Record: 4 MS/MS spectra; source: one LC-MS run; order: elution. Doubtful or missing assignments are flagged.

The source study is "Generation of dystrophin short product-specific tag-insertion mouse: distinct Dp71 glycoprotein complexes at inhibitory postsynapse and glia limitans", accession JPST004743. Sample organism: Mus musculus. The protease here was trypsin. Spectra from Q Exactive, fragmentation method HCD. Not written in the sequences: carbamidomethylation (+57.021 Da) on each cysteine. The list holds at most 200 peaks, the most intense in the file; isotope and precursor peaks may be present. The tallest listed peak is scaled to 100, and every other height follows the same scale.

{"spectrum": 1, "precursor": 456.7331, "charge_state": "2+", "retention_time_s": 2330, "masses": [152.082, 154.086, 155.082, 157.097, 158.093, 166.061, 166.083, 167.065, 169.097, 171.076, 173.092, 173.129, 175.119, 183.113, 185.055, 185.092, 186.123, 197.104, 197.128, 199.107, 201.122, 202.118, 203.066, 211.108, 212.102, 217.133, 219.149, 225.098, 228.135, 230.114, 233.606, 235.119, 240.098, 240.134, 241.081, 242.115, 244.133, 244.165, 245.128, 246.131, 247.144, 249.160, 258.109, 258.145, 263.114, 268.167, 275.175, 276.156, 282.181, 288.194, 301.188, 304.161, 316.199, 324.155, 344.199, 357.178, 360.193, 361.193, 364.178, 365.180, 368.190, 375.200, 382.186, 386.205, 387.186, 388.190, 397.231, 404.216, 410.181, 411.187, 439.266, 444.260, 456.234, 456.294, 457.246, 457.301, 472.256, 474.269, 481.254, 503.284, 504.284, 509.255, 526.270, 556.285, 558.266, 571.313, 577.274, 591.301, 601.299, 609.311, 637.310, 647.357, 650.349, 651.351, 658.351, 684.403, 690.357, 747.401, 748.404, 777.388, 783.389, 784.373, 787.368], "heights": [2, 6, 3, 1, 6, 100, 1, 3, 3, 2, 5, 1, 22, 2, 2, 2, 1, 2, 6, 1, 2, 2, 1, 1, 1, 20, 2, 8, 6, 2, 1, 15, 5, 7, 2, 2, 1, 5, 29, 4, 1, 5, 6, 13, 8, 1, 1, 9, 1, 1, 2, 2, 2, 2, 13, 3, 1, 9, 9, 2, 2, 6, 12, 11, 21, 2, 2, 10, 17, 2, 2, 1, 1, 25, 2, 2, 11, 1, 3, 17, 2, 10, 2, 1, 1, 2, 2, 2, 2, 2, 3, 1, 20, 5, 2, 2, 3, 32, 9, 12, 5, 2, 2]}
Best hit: [Formyl]-HPFVQEK
Posterior probability: 0.90
Explained intensity: 67%
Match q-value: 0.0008
Residues the ladder does not order: E6-K7
Identified fragments:
- y2 +EK, 276.156
- y3 +Q, 404.216
- y4 +V, 503.284
- y5 +F, 650.349
- y6 +P, 747.401
- b1 +[Formyl]-H, 166.061
- b2 +P, 263.114
- b3 +F, 410.181
- b4 +V, 509.255
- b5 +Q, 637.310
- y2-18, 258.145
- y3-18, 386.205
- y3-17, 387.186
- a2, 235.119
- a3, 382.186
- a4, 481.254
- a5, 609.311
- internal PF-28, 217.133
- internal FV-28, 219.149
- internal VQ, 228.135
- internal QE-28, 230.114
- internal QE-18, 240.098
- internal PF, 245.128
- internal FV, 247.144
- internal QE, 258.109
- internal PFV, 344.199
- internal VQE, 357.178
- internal FVQ, 375.200
- internal PFVQ, 472.256
- internal PFVQE, 601.299
- b1 13C, 167.065
- internal PF 13C, 246.131
- y3-17 13C, 388.190
- b3 13C, 411.187
- y4 13C, 504.284
- y5 13C, 651.351
- y6 13C, 748.404

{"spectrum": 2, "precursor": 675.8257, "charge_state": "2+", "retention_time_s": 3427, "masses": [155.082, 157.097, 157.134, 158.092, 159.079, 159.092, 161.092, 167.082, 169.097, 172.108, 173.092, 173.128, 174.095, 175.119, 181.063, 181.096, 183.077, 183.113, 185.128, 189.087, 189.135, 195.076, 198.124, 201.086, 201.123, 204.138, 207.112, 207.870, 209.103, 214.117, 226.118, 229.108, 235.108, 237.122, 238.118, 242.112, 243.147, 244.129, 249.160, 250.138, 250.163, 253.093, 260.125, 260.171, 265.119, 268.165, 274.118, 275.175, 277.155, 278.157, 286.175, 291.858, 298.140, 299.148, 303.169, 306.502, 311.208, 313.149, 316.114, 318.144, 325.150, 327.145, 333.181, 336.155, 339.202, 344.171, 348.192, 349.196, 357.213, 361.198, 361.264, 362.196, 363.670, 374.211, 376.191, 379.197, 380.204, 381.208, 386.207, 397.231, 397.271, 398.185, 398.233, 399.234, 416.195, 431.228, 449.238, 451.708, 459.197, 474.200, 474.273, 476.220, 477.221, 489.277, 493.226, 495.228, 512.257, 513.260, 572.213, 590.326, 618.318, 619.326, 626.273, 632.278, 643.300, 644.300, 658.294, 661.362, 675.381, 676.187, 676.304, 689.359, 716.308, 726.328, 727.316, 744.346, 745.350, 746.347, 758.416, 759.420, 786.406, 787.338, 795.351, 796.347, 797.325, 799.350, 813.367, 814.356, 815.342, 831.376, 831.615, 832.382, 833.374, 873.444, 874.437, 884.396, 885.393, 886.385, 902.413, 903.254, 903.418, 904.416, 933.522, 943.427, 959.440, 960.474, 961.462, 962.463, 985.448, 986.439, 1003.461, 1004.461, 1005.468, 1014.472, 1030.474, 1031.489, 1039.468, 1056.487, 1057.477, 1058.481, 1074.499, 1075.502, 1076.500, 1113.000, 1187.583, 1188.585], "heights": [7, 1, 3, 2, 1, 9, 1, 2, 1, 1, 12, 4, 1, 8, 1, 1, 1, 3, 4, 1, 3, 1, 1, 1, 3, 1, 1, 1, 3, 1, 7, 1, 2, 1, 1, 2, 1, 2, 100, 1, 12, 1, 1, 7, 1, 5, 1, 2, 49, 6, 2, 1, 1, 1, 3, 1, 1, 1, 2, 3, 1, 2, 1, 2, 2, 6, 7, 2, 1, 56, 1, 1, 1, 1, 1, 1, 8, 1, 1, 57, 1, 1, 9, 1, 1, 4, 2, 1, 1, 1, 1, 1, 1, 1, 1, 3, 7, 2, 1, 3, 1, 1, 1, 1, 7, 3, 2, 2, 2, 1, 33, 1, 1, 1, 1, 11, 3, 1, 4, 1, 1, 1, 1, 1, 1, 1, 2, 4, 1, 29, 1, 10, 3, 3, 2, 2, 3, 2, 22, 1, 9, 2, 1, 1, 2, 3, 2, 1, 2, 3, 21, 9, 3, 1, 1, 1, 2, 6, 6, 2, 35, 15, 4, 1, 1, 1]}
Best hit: YLATASTMDHAR[Methyl]
Posterior probability: 0.75
Identified fragments:
- y1 +R[Methyl], 189.135
- y2 +A, 260.171
- y3 +H, 397.231
- y4 +D, 512.257
- y5 +M, 643.300
- y6 +T, 744.346
- y7 +S, 831.376
- y7^2, 416.195
- y8 +A, 902.413
- y8^2, 451.708
- y9 +T, 1003.461
- y10 +A, 1074.499
- y11 +L, 1187.583
- b2 +YL, 277.155
- b3 +A, 348.192
- b4 +T, 449.238
- y1-17, 172.108
- y2-17, 243.147
- y3-17, 380.204
- y4-17, 495.228
- y5-17, 626.273
- y6-18, 726.328
- y6-17, 727.316
- y6-18^2, 363.670
- y7-18, 813.367
- y7-17, 814.356
- y8-18, 884.396
- y8-17, 885.393
- y9-18, 985.448
- y9-17, 986.439
- y9-18^2, 493.226
- y10-18, 1056.487
- y10-17, 1057.477
- b4-18, 431.228
- a2, 249.160
- internal AT-18, 155.082
- internal LA-28, 157.134
- internal ST-28, 161.092
- internal AT, 173.092
- internal LA, 185.128
- internal ST, 189.087
- internal HA, 209.103
- internal ATA-18, 226.118
- internal TAS-18, 242.112
- internal ATA, 244.129
- internal DH, 253.093
- internal TAS, 260.125
- internal LAT-18, 268.165
- internal LAT, 286.175
- internal LATA, 357.213
- internal AT 13C, 174.095
- a2 13C, 250.163
- b2 13C, 278.157
- b3 13C, 349.196
- y3-17 13C, 381.208
- y3 13C, 398.233
- y3 13C2, 399.234
- y4 13C, 513.260
- y5 13C, 644.300
- y6 13C, 745.350
- y6 13C2, 746.347
- y7 13C, 832.382
- y8 13C, 903.418
- y8 13C2, 904.416
- y9 13C, 1004.461
- y9 13C2, 1005.468
- y10-17 13C, 1058.481
- y10 13C, 1075.502
- y10 13C2, 1076.500
- y11 13C, 1188.585

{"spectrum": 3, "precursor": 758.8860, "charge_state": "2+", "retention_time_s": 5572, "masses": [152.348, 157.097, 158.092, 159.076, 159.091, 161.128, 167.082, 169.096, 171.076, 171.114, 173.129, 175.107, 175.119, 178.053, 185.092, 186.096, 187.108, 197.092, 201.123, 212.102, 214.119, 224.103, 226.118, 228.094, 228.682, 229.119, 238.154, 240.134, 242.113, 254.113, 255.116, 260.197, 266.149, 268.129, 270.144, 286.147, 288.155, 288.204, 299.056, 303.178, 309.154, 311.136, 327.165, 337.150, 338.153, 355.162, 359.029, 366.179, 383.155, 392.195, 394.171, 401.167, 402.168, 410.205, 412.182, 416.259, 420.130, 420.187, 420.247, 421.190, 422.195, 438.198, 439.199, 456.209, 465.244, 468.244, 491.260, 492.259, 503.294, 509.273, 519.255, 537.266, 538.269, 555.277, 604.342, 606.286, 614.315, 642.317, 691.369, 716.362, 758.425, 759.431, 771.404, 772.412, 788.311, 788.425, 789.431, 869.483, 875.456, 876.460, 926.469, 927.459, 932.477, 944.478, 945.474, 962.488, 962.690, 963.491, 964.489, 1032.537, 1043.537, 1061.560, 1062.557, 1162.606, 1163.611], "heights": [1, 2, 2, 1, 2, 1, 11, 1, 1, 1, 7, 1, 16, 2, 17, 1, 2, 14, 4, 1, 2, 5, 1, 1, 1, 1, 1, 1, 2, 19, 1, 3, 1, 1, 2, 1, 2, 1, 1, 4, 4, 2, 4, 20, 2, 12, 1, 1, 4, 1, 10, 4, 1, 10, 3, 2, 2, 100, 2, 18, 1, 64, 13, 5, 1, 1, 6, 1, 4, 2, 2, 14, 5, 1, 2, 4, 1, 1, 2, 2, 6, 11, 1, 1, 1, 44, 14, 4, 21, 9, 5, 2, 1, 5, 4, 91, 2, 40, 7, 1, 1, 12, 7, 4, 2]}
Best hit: VN[Ammonia-loss]GTTVSSPSTSLQR
Posterior probability: 0.70
Identified fragments:
- y1 +R, 175.119
- y2 +Q, 303.178
- y3 +L, 416.259
- y4 +S, 503.294
- y5 +T, 604.342
- y6 +S, 691.369
- y7 +P, 788.425
- y8 +S, 875.456
- y9 +S, 962.488
- y10 +V, 1061.560
- y11 +T, 1162.606
- b2 +VN[Ammonia-loss], 197.092
- b3 +G, 254.113
- b4 +T, 355.162
- b5 +T, 456.209
- b6 +V, 555.277
- y1-17, 158.092
- y7-17, 771.404
- y9-18, 944.478
- b4-18, 337.150
- b5-18, 438.198
- b6-18, 537.266
- a2, 169.096
- a3, 226.118
- a4, 327.165
- internal SP-28, 157.097
- internal GT, 159.076
- internal SP-18, 167.082
- internal TV-28, 173.129
- internal SP, 185.092
- internal VS, 187.108
- internal TV, 201.123
- internal TVS-18, 270.144
- internal TVS, 288.155
- internal PSTSLQ, 614.315
- internal SP 13C, 186.096
- b3 13C, 255.116
- b4-18 13C, 338.153
- b5-18 13C, 439.199
- b6-18 13C, 538.269
- y7-17 13C, 772.412
- y7 13C, 789.431
- y8 13C, 876.460
- y9-18 13C, 945.474
- y9 13C, 963.491
- y9 13C2, 964.489
- y10 13C, 1062.557
- y11 13C, 1163.611

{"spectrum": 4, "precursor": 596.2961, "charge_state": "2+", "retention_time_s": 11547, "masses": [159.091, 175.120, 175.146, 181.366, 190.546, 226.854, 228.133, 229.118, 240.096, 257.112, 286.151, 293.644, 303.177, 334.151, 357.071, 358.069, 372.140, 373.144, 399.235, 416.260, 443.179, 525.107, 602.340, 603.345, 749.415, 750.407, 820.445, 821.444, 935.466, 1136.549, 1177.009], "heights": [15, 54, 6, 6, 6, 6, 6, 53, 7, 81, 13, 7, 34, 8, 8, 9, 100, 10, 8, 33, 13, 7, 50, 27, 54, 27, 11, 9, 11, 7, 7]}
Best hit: [Formyl]-DIDAFWLQR
Posterior probability: 0.90
Explained intensity: 83%
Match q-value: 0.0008
Residues the ladder does not order: D1-I2
Identified fragments:
- y1 +R, 175.120
- y2 +Q, 303.177
- y3 +L, 416.260
- y4 +W, 602.340
- y5 +F, 749.415
- y6 +A, 820.445
- y7 +D, 935.466
- b2 +[Formyl]-DI, 257.112
- b3 +D, 372.140
- b4 +A, 443.179
- y2-17, 286.151
- y3-17, 399.235
- a2, 229.118
- immonium W, 159.091
- b3 13C, 373.144
- y4 13C, 603.345
- y6 13C, 821.444